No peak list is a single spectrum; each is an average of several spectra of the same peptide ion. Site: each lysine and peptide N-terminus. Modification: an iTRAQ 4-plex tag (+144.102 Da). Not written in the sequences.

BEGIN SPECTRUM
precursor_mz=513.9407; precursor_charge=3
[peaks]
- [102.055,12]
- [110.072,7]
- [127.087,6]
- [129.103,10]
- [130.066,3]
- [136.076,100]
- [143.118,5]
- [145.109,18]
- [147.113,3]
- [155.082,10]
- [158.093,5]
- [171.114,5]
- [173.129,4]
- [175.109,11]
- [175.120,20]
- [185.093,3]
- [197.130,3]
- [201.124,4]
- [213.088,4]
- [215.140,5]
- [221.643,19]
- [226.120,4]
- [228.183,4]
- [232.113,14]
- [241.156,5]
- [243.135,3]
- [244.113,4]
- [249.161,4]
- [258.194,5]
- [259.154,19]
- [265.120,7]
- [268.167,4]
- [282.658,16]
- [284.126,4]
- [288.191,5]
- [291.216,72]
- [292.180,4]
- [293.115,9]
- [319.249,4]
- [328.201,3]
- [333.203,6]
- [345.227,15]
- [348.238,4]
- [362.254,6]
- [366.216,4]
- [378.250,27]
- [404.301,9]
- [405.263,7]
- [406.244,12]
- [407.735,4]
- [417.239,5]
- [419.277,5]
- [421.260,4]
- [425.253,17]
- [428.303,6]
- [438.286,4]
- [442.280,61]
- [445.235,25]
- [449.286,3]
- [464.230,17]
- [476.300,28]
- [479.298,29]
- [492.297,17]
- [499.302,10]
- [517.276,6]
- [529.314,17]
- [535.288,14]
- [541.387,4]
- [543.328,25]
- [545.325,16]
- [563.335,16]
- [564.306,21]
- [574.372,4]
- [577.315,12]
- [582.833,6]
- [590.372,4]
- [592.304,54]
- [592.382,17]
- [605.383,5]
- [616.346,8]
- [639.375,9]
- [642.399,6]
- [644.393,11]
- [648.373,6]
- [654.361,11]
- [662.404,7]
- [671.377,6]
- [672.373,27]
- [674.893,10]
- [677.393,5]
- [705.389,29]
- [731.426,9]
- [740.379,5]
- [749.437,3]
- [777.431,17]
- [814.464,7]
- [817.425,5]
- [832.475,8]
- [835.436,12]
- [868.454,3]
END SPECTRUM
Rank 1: NWFLYETPGIR (confidence 0.99)
Elemental formula: C71[13C]3H106N17[15N]O18
Calculated monoisotopic mass: 1538.8003 Da
Share of listed intensity explained: 43%
Peak labels:
m/z 136.076: imm Y
m/z 442.280: y4
m/z 592.304: b3
m/z 705.389: b4
m/z 672.373: y6
m/z 543.328: y5
m/z 445.235: b2
m/z 564.306: a3
m/z 175.120: y1
m/z 259.154: b1
m/z 221.643: y4²⁺
m/z 145.109: tag ion
m/z 425.253: y4-NH3
m/z 345.227: y3
m/z 835.436: y7
m/z 102.055: imm E
m/z 654.361: y6-H2O
m/z 417.239: a2
m/z 677.393: a4
m/z 158.093: y1-NH3
m/z 817.425: y7-H2O
m/z 268.167: internal PGI
m/z 868.454: b5
m/z 328.201: y3-NH3

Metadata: Taxonomy: Plasmodium falciparum. MS/MS fragmentation: HCD.